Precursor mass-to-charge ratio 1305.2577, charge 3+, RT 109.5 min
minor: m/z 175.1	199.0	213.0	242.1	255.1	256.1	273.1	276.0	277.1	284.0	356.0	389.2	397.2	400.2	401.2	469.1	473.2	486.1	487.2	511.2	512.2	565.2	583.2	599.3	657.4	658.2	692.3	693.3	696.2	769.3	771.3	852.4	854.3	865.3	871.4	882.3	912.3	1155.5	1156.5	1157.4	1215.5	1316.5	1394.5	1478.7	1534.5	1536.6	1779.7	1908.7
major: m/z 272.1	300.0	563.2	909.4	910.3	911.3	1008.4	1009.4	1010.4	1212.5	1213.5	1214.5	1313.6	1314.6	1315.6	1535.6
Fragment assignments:
y7 909.4
y2 272.1
b12-NH3 1213.5
y10 1212.5
b12-NH3 M+1 1214.5
y8 1008.4
y4 563.2
y11 1313.6
b3 284.0
b5 486.1
y1 175.1
y3 400.2
b6-H2O 565.2
y9 1155.5
b6 583.2
y2-NH3 255.1
a9 854.3
y5 692.3
y6 852.4
y11++ 657.4
b9 882.3
b8 769.3
Likeliest peptide: GEPDSPGELNFSYLFQLLEDEGYTGFVGC[Carbamidomethyl]EYQPR
Probability: 0.99
Molecular formula: C176H249N41O59S; Error: +1.2 ppm; Matched intensity: 43%; Bond coverage: 16 of 33; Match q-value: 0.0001; Residues the ladder does not order: G1-P3, D4-S5, G7-E8, N10-Y23

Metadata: The proteins had been digested by trypsin. Fragmentation | HCD. Low-resolution MS/MS; allow 0.5 m/z on fragment masses.